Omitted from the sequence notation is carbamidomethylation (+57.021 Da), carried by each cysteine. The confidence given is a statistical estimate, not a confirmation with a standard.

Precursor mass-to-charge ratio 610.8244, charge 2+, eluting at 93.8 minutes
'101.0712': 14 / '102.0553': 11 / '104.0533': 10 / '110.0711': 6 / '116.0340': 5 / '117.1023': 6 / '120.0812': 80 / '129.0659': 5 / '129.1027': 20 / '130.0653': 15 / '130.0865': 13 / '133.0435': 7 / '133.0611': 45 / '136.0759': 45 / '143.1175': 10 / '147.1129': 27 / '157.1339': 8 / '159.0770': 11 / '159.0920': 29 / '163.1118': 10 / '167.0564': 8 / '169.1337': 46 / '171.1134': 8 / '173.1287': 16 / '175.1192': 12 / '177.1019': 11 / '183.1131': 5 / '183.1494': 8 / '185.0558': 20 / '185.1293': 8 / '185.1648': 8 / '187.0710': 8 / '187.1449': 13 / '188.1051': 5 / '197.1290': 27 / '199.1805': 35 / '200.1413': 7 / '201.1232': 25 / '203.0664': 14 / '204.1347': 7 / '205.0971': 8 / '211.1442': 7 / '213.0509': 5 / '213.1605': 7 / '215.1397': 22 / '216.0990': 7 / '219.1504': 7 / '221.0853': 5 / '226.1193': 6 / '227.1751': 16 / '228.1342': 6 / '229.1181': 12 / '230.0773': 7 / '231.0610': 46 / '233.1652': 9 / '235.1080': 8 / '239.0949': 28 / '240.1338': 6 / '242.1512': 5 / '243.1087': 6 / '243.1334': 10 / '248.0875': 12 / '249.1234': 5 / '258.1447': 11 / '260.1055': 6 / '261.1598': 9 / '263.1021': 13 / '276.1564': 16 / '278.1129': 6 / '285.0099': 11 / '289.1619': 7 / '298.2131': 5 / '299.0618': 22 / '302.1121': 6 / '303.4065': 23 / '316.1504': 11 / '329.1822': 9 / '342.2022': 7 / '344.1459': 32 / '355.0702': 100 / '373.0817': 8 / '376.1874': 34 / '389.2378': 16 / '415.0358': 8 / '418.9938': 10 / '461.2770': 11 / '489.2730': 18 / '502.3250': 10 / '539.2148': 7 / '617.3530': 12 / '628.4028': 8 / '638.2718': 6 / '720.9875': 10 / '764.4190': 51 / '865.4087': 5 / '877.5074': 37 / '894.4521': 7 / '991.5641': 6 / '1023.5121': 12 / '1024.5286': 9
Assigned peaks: y1 +K = 147.1129, y2 +E = 276.1564, y3 +I = 389.2378, y4 +I = 502.3250, y5 +D = 617.3530, y6 +F = 764.4190, y7 +I = 877.5074, b2 +DD = 231.0610, b3 +L = 344.1459, y1-H2O = 129.1027, y1-NH3 = 130.0865, y2-H2O = 258.1447, b2-H2O = 213.0509, a2 = 203.0664, a3 = 316.1504, internal DLI = 342.2022, internal IFD = 376.1874, internal DLIF = 489.2730, imm. E = 102.0553, imm. F = 120.0812
Suggested sequence: DDLIFDIIEK
Certainty: 99%
Chemical formula: C56H89N11O19
Precursor error: +0.5 ppm
Share of listed intensity explained: 32%
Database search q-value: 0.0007
Neutral mass: 1219.634 Da
Stretches of unproven order: none

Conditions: Digest: trypsin. The fragmentation method was HCD.